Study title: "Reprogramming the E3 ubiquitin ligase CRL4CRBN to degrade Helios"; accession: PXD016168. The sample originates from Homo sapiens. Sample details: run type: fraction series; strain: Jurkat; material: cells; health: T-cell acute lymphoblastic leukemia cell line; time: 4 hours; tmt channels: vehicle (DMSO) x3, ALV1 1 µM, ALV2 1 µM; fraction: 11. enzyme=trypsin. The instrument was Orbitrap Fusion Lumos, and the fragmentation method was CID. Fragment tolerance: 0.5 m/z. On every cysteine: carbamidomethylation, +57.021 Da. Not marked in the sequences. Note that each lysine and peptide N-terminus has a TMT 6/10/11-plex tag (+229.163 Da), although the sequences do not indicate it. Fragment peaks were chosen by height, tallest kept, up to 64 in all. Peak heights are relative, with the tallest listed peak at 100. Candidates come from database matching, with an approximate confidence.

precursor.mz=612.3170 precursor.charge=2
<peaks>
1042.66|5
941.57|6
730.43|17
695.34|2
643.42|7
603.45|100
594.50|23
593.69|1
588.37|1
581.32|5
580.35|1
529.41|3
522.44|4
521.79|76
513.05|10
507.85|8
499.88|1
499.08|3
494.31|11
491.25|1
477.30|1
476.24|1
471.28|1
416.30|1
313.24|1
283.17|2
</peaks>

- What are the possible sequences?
  WLNSPNTY
Est. probability: 0.99

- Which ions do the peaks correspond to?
  y2 = 283.17, b1 = 416.30, y4-18 = 476.24, y4 = 494.31, b2 = 529.41, y5 = 581.32, precursor-18^2+ = 603.45, b3 = 643.42, y6 = 695.34, b4 = 730.43, b6 = 941.57, b7 = 1042.66

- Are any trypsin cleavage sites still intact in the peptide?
  The peptide contains none.

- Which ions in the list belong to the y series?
  y2, y4, y5 and y6.

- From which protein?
  Gamma-adducin (ADD3, Q9UEY8), residues 439 to 446.

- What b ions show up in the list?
  b1, b2, b3, b4, b6 and b7.